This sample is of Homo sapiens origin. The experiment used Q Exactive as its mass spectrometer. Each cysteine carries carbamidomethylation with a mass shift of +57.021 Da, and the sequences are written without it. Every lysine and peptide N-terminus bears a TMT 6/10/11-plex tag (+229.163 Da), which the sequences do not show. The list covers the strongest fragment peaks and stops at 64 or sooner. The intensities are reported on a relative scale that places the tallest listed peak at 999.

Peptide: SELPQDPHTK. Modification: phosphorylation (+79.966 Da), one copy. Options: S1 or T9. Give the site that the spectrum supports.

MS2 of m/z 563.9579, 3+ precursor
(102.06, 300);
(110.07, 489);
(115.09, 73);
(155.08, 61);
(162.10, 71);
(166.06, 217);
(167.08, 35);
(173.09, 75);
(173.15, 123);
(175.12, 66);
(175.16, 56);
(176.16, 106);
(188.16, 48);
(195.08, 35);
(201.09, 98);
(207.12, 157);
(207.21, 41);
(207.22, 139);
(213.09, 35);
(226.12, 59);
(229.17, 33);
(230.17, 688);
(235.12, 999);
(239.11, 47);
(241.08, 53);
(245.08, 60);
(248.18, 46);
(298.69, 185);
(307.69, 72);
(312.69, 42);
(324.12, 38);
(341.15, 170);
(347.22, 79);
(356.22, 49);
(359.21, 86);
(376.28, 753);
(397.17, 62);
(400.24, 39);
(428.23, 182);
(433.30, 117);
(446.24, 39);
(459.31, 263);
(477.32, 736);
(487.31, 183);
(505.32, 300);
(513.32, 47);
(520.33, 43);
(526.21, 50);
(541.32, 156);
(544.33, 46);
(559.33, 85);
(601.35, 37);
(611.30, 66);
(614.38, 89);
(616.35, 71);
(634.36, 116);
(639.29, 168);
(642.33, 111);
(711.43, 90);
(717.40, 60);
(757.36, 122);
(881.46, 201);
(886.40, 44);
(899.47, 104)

S1 is the site: S[Phospho]ELPQDPHTK. Supporting ion data: y2+ at 477.32, b3+ at 639.29 and y4+ at 711.43. Fit: S1, not T9.

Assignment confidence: very strong
Matched peaks: 102.06 [immonium E]; 110.07 [immonium H]; 230.17 [whole tag]; 298.69 [y3-H2O++]; 307.69 [y3++]; 341.15 [internal-PQD]; 347.22 [y4-H2O++]; 356.22 [y4++]; 376.28 [y1+]; 397.17 [b1+]; 428.23 [b2-H3PO4+]; 459.31 [y2-H2O+]; 477.32 [y2+]; 526.21 [b2+]; 541.32 [b3-H3PO4+]; 611.30 [a3+]; 614.38 [y3+]; 639.29 [b3+]; 711.43 [y4+]; 881.46 [b6-H3PO4+]